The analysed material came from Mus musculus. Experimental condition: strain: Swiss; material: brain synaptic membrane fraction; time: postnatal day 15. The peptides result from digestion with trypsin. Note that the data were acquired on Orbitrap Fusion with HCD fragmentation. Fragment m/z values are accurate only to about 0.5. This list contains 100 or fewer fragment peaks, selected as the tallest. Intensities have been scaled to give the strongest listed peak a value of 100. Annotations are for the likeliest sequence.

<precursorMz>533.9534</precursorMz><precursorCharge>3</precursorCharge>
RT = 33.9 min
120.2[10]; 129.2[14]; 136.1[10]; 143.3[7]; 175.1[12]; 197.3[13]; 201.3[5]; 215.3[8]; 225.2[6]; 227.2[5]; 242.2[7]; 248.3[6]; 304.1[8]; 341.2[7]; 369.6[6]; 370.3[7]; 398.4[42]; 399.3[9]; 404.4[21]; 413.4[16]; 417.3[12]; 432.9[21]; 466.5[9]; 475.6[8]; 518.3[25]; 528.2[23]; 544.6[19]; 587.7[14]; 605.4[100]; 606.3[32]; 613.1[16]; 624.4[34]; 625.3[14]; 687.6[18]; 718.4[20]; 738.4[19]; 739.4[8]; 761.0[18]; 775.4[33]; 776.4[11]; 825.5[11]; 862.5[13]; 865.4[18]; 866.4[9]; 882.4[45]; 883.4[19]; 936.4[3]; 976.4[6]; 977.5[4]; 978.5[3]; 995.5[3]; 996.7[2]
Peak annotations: y1 = 175.1; y2 = 304.1; y3 = 417.3; y4 = 518.3; y5 = 605.4; y6 = 718.4; y7 = 775.4; y8 = 862.5; y9 = 976.4; b4 = 398.4; b5²⁺ = 248.3; b6 = 624.4; b7 = 738.4; b7²⁺ = 369.6; b8 = 825.5; b8²⁺ = 413.4; b9 = 882.4; b10 = 995.5; b8-H2O²⁺ = 404.4; b9-NH3 = 865.4; b9-H2O²⁺ = 432.9; a1 = 129.2; a2 = 242.2; p-H2O³⁺ = 528.2; b4 isotope = 399.3; y5 isotope = 606.3; b6 isotope = 625.3; b7 isotope = 739.4; y7 isotope = 776.4; b9-NH3 isotope = 866.4; b9 isotope = 883.4
Putative IDs: {"RLGAPENSGISTLER": "high, 99%"}
Formula: C66H114N22O24; Calculated mass: 1598.8376 Da; Bond coverage: 11 of 14; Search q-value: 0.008; Protein's organism: Mus musculus; Observed mass: 1598.838 Da